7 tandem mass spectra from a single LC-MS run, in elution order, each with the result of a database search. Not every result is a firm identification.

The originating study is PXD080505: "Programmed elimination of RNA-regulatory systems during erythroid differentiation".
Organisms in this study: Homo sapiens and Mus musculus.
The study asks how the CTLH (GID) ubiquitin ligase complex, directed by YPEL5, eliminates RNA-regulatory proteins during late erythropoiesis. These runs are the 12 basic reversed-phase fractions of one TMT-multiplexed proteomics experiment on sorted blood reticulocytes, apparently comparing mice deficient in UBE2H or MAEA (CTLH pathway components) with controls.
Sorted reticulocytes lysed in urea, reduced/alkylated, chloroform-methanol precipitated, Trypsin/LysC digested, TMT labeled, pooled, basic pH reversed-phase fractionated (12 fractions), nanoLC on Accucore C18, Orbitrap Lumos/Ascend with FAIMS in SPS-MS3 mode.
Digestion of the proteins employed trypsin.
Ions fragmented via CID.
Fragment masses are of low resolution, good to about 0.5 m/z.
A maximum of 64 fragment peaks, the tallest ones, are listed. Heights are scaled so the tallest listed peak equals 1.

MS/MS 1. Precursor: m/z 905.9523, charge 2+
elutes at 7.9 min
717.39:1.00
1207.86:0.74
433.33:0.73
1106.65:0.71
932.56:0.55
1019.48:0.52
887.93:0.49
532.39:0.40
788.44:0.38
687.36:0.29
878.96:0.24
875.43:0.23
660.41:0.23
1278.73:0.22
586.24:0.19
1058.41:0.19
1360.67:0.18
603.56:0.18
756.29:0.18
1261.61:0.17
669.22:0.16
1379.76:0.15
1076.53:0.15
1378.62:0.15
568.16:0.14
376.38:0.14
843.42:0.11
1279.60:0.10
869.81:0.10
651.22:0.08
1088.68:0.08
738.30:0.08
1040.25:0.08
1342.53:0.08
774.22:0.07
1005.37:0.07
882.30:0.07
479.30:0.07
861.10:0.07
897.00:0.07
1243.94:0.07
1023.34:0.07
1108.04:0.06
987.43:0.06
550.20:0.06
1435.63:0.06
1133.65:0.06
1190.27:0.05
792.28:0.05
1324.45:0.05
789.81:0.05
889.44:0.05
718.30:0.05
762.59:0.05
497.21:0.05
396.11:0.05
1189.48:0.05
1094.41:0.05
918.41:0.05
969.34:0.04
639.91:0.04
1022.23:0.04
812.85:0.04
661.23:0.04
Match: EGTGSTATSSGSAGGAVGK[TMT6plex]
Estimated confidence: near certain
Peak assignments:
717.39 y(6)
1207.86 y(12)
433.33 y(2)
1106.65 y(11)
932.56 y(9)
1019.48 y(10)
532.39 y(3)
788.44 y(7)
687.36 b(8)-H2O
875.43 y(8)
660.41 y(5)
1278.73 y(13)
586.24 b(7)-H2O
1360.67 b(17)-H2O
603.56 y(4)
1261.61 b(16)-H2O or y(13)-NH3
1379.76 y(14)
1076.53 b(13)-H2O
1378.62 b(17)
376.38 y(1)
1279.60 b(16)
1088.68 y(11)-H2O
1005.37 b(12)-H2O
897.00 prec-H2O^2
1023.34 b(12)
1435.63 b(18)
792.28 b(9)
718.30 y(6) isotope
762.59 y(16)^2
1094.41 b(13)
918.41 b(11)-H2O
639.91 y(13)^2
812.85 y(17)^2
661.23 y(5) isotope

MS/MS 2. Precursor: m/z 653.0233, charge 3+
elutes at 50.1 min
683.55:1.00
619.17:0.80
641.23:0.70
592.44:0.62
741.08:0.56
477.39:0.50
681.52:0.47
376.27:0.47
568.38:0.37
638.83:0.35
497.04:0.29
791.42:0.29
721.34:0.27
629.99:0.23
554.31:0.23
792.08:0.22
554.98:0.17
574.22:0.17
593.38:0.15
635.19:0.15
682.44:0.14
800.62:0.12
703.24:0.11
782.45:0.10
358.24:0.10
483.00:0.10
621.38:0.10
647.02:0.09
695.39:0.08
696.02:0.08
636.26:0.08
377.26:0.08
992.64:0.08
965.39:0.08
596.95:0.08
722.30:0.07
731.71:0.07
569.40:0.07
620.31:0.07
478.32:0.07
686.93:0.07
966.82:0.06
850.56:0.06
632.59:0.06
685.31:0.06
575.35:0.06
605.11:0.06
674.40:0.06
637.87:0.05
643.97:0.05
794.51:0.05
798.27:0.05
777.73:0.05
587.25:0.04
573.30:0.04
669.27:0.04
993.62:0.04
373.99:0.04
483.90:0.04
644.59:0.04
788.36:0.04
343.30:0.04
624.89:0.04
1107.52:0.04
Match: [TMT6plex]-QPLLLS[Dehydrated]EDEEDTK[TMT6plex]
Estimated confidence: toss-up
Close rivals: [TMT6plex]-QPLLLSE[Dehydrated]DEEDTK[TMT6plex] [long shot]; [TMT6plex]-QPLLLSED[Dehydrated]EEDTK[TMT6plex] [long shot]
Too few site-determining ions to place the modification firmly.
Peak assignments (best match):
683.55 b(10)^2
619.17 b(9)^2
592.44 y(3)
741.08 b(11)^2
477.39 y(2)
681.52 b(4)
376.27 y(1)
568.38 b(3)
638.83 y(9)^2
497.04 b(7)^2
791.42 b(12)^2 or y(12)-H2O^2
721.34 y(4)
629.99 y(9)-H2O^2
554.31 b(8)^2
593.38 y(3) isotope
682.44 b(4) isotope
800.62 y(12)^2
782.45 b(12)-H2O^2
358.24 b(1)
647.02 prec-H2O^3
695.39 y(10)^2
377.26 y(1) isotope
992.64 b(7)
965.39 y(6)
722.30 y(4) isotope
569.40 b(3) isotope
478.32 y(2) isotope
850.56 y(5)
674.40 b(10)-H2O^2
794.51 b(5)
993.62 b(7) isotope
1107.52 b(8)

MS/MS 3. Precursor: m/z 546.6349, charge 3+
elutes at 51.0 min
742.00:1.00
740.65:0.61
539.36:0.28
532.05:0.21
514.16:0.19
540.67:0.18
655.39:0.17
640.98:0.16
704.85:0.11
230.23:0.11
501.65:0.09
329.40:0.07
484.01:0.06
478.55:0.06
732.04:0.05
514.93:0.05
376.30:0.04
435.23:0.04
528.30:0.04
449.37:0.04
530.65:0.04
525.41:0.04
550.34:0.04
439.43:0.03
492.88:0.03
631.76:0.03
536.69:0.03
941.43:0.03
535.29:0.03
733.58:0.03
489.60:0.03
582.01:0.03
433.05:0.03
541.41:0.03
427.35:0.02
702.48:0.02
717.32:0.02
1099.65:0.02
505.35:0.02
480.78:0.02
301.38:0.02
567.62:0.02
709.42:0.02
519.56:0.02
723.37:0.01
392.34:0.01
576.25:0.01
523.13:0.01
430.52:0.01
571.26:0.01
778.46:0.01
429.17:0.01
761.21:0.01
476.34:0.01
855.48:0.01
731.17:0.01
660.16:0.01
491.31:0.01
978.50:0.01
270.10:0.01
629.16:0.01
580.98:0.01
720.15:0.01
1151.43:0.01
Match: [TMT6plex]-VFLATNSDYK[TMT6plex] with a sodium ion in place of a proton (+21.982 Da) (unlocalised)
Estimated confidence: very likely
Peak assignments:
539.36 y(2)
540.67 prec-H2O^3
655.39 y(9)^2
329.40 b(1)
376.30 y(1)
525.41 y(7)^2
550.34 b(8)^2
439.43 y(5)^2
631.76 b(9)^2
582.01 y(8)^2
541.41 b(8)-H2O^2

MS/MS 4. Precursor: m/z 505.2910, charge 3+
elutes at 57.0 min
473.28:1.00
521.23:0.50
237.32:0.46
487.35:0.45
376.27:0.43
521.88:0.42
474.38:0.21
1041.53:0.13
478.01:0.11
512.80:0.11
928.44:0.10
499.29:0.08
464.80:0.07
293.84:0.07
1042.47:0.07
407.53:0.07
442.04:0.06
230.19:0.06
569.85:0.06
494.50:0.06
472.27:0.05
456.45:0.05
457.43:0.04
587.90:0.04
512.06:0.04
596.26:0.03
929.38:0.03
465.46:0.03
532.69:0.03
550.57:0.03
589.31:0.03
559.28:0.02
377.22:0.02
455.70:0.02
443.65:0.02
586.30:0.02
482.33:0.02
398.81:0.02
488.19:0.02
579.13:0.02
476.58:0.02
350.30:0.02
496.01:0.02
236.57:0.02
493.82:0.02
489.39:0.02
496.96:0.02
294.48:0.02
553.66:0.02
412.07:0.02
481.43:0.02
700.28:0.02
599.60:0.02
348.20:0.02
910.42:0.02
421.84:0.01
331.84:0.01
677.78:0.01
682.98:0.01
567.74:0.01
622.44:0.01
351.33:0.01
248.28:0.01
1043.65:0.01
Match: SSQHLFLDLPK[TMT6plex]
Estimated confidence: near certain
Peak assignments:
473.28 y(2)
521.23 b(9)^2
237.32 y(2)^2
376.27 y(1)
474.38 y(2) isotope
1041.53 b(9)
928.44 b(8)
499.29 prec-H2O^3
464.80 b(8)^2
293.84 y(3)^2
1042.47 b(9) isotope
569.85 b(10)^2
929.38 b(8) isotope
377.22 y(1) isotope
586.30 y(3)

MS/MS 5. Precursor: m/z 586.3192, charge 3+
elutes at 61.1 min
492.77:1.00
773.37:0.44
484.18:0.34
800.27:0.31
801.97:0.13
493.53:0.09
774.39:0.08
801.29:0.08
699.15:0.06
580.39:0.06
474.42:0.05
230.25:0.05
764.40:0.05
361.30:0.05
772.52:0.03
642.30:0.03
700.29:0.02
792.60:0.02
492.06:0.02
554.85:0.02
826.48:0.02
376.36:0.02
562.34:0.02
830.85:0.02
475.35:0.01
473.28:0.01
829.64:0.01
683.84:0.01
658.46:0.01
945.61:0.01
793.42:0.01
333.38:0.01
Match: none found

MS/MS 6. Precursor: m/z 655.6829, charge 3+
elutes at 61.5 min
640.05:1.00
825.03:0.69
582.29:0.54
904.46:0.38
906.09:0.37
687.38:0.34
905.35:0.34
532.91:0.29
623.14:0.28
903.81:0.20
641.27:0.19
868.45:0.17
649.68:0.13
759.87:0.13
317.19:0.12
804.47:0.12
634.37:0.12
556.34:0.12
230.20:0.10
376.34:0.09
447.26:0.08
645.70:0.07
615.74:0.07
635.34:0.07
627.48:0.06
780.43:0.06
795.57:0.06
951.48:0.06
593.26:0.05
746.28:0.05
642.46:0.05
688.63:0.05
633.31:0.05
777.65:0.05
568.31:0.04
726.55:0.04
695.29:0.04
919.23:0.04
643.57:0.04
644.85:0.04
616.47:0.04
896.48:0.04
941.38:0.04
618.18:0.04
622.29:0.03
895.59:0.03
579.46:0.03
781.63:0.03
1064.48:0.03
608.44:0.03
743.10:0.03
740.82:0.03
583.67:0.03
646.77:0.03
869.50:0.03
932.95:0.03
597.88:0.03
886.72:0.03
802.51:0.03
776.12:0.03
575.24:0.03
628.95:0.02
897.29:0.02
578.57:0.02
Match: [TMT6plex]-SPASDTYIVFGEAK[TMT6plex] with a sodium ion in place of a proton (+21.982 Da) (unlocalised)
Estimated confidence: very likely
Peak assignments:
640.05 y(9)^2
825.03 y(13)^2
582.29 b(9)^2
687.38 b(5)
532.91 b(8)^2
649.68 prec-H2O^3
759.87 b(12)^2
317.19 b(1)
376.34 y(1)
447.26 y(2)
795.57 b(13)^2
951.48 b(7)
1064.48 b(8)
802.51 y(5)

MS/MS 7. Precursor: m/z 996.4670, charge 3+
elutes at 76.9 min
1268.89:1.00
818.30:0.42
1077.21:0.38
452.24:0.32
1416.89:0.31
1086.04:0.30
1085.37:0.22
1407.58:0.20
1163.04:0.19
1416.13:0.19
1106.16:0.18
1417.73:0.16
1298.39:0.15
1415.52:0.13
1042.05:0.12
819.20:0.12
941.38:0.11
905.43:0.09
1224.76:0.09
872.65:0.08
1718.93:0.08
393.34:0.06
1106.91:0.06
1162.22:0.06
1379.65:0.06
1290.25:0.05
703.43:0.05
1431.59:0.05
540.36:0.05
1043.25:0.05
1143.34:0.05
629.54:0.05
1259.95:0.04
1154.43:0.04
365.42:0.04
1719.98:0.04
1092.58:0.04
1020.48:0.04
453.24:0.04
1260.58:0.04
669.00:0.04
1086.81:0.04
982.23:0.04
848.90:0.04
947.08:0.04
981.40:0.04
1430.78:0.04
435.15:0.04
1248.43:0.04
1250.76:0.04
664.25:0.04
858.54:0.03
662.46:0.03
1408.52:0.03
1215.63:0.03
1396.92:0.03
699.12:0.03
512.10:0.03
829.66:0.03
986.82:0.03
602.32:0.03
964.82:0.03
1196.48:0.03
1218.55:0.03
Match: [TMT6plex]-YFYDQC[Carbamidomethyl]PAVAGYGPIEQLPDYNR plus a sodium ion in place of a proton (+21.982 Da), site not determined
Estimated confidence: toss-up
Peak assignments:
1268.89 b(20)^2
818.30 b(4)
452.24 y(3)
1085.37 y(19)^2
1407.58 b(22)^2
1163.04 b(18)^2
1106.16 b(17)^2
1298.39 y(22)^2
1042.05 b(16)^2
819.20 b(4) isotope
941.38 y(17)^2
905.43 y(7)
1224.76 y(21)^2
393.34 b(1)
703.43 b(3)
540.36 b(2)
1143.34 y(20)^2
435.15 y(3)-NH3
664.25 y(5)
662.46 y(11)^2
1215.63 y(21)-H2O^2